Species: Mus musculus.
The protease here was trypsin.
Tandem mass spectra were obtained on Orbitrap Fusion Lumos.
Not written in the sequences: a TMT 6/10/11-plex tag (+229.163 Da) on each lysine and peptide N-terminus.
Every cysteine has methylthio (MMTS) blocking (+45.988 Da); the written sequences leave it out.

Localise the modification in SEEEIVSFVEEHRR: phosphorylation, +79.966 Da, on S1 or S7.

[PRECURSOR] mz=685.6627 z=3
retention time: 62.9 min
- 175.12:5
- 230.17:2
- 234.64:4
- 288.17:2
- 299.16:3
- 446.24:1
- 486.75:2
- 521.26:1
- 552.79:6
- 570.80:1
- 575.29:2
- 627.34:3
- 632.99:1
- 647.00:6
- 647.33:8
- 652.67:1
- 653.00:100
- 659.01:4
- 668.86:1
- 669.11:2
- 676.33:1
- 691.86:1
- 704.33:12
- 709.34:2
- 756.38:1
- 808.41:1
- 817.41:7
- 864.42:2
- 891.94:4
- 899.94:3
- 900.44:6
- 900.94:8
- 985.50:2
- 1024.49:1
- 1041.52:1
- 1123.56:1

Evidence: b3 at 575.29, b4 at 704.33 and b5 at 817.41. Fits S7. Does not fit S1. The site is S7: SEEEIVS[+79.9663]FVEEHRR.

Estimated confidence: very strong
What each peak is: 175.12 -> y1 | 230.17 -> tag ion | 234.64 -> y3²⁺ | 299.16 -> y4²⁺ | 446.24 -> b2 | 486.75 -> y7²⁺ | 521.26 -> y8-H3PO4²⁺ | 570.80 -> y9-H3PO4²⁺ | 575.29 -> b3 | 627.34 -> y10-H3PO4²⁺ | 653.00 -> precursor-H3PO4³⁺ | 676.33 -> y10²⁺ | 691.86 -> y11-H3PO4²⁺ | 704.33 -> b4 | 709.34 -> y5-NH3 | 756.38 -> y12-H3PO4²⁺ | 808.41 -> y6-NH3 | 817.41 -> b5 | 891.94 -> b13-H3PO4²⁺ | 985.50 -> b7-H3PO4 | 1041.52 -> y8-H3PO4